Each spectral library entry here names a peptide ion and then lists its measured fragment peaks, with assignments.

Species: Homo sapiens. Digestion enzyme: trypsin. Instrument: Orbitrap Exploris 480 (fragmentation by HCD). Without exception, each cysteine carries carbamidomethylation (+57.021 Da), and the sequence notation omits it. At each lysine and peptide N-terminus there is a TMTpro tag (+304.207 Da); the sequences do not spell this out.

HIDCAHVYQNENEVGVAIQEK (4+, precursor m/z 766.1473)
#1 [110.071, 19] immonium H
#2 [157.097, 14] int. VG
#3 [157.134, 20] int. AI-CO
#4 [183.113, 6]
#5 [185.129, 8] int. AI
#6 [226.082, 12] int. NE-H2O
#7 [228.134, 12] int. GVA
#8 [230.170, 22]
#9 [241.082, 11]
#10 [242.150, 12] int. IQ
#11 [244.093, 19] int. NE
#12 [258.109, 6] int. QE
#13 [305.215, 13] whole tag
#14 [345.709, 31] y3-H2O^2+
#15 [388.288, 6]
#16 [442.273, 19] b1
#17 [451.320, 100] y1
#18 [476.906, 7] b9^3+
#19 [505.762, 31]
#20 [514.919, 12] b10^3+
#21 [519.759, 80] b6^2+
#22 [555.297, 12]
#23 [555.357, 9] b2
#24 [557.934, 13] b11^3+
#25 [562.352, 13] y2-H2O
#26 [569.294, 56] b7^2+
#27 [575.267, 7]
#28 [580.363, 94] y2
#29 [590.274, 9]
#30 [595.948, 12] b12^3+
#31 [633.290, 11]
#32 [638.963, 33] b13^3+
#33 [650.825, 30] b8^2+
#34 [656.979, 6]
#35 [659.338, 6]
#36 [670.384, 20] b3
#37 [690.411, 12] y3-H2O
#38 [691.394, 38] y3-NH3
#39 [700.858, 8]
#40 [708.421, 74] y3
#41 [714.854, 48] b9^2+
#42 [771.876, 43] b10^2+
#43 [778.299, 6]
#44 [821.505, 31] y4
#45 [830.413, 7] b4
#46 [836.397, 63] b11^2+
#47 [879.420, 6]
#48 [884.907, 14] b12-NH3^2+
#49 [892.542, 21] y5
#50 [893.419, 45] b12^2+
#51 [893.533, 6]
#52 [901.451, 25] b5
#53 [943.943, 16]
#54 [948.934, 9] b13-H2O^2+
#55 [949.431, 16] b13-NH3^2+
#56 [957.940, 72] b13^2+
#57 [1007.476, 12] b14^2+
#58 [1010.516, 8] a6
#59 [1027.473, 11] b15-NH3^2+
#60 [1035.986, 29] b15^2+
#61 [1038.511, 34] b6
#62 [1109.586, 10] a7
#63 [1137.580, 30] b7
#64 [1300.644, 12] b8
Match confidence: 0.99

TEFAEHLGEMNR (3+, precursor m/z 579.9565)
#1 [110.071, 100] immonium H
#2 [112.087, 3] immonium R-NH3
#3 [115.087, 2]
#4 [116.071, 2]
#5 [120.069, 2]
#6 [120.081, 22] immonium F
#7 [136.076, 2]
#8 [138.066, 1]
#9 [158.092, 4] y1-NH3
#10 [159.076, 3] int. GE-CO
#11 [171.113, 1] int. LG
#12 [175.119, 14] y1
#13 [187.071, 2] int. GE
#14 [201.087, 2] int. AE
#15 [221.103, 4]
#16 [223.155, 7] int. HL-CO
#17 [230.170, 7]
#18 [246.091, 2] int. MN
#19 [249.098, 5] int. EH-H2O
#20 [251.150, 5] int. HL
#21 [255.109, 3]
#22 [267.109, 4] int. EH
#23 [272.135, 8] y2-NH3
#24 [272.172, 1]
#25 [289.162, 2] y2
#26 [300.155, 3] int. LGE
#27 [305.214, 4] whole tag
#28 [338.145, 2] int. AEH
#29 [380.192, 1] int. EHL
#30 [386.149, 2]
#31 [403.176, 4] y3-NH3
#32 [406.262, 6] b1
#33 [420.202, 10] y3
#34 [428.708, 4] y7^2+
#35 [434.257, 2]
#36 [451.320, 3]
#37 [507.309, 3] a2
#38 [510.259, 7] b6^2+
#39 [517.294, 1] b2-H2O
#40 [534.300, 1]
#41 [535.304, 23] b2
#42 [549.245, 4] y4
#43 [562.350, 3]
#44 [571.228, 1]
#45 [589.238, 3] y5-NH3
#46 [595.311, 1] b8^2+
#47 [606.266, 45] y5
#48 [654.378, 7] a3
#49 [682.373, 22] b3
#50 [702.324, 3] y6-NH3
#51 [719.350, 34] y6
#52 [725.415, 4] a4
#53 [753.410, 21] b4
#54 [794.367, 2]
#55 [839.382, 2] y7-NH3
#56 [854.458, 6] a5
#57 [856.409, 12] y7
#58 [881.453, 2]
#59 [882.452, 28] b5
#60 [967.439, 2] y8-H2O
#61 [985.452, 6] y8
#62 [1056.488, 6] y9
#63 [1203.558, 3] y10
#64 [1332.603, 2] y11
Match confidence: 0.99